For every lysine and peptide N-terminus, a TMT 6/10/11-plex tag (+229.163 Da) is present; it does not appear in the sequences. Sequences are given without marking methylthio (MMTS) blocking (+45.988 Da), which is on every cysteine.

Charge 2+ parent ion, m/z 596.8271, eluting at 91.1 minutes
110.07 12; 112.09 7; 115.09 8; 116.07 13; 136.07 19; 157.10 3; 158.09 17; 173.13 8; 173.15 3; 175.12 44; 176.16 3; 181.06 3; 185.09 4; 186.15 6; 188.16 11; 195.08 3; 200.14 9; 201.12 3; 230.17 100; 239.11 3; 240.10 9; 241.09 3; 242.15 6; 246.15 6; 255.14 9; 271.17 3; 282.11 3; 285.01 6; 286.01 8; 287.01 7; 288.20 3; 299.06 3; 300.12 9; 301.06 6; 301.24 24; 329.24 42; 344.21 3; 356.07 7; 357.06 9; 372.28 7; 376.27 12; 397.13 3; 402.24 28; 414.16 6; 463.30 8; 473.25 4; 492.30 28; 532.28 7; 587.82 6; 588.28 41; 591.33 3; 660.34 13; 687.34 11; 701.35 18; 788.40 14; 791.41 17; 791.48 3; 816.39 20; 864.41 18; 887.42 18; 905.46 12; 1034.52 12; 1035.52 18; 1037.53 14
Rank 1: VYPSDNIR, 98%
Elemental formula: C50[13C]4H86N13[15N]O16
Bonds covered: 5 of 7
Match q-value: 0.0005
Neutral mass: 1191.640 Da
Ions assigned: tag ion (230.17) | y1 (175.12) | b1 (329.24) | b2 (492.30) | y3 (402.24) | a1 (301.24) | imm. Y (136.07) | y6 (701.35) | y7 (864.41) | b5 (791.41) | y1-NH3 (158.09) | b6 (905.46) | internal PSD (300.12) | imm. R-NH3 (112.09) | internal PSDN (414.16) | precursor-H2O²⁺ (587.82) | y2 (288.20) | internal PSD-H2O (282.11) | y2-NH3 (271.17)
Probably co-isolated: NEDVEALQQQQTR (3+), giving b2 (473.25) | y4 (532.28) | b3 (588.28) | y5 (660.34) | b4 (687.34) | y6 (788.40) | b5 (816.39) | b6 (887.42)

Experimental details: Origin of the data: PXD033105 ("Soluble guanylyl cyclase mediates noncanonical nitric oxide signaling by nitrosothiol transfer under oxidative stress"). The study covers Mus musculus and Rattus norvegicus. The digesting enzyme was trypsin. The experiment used Q Exactive HF as its mass spectrometer.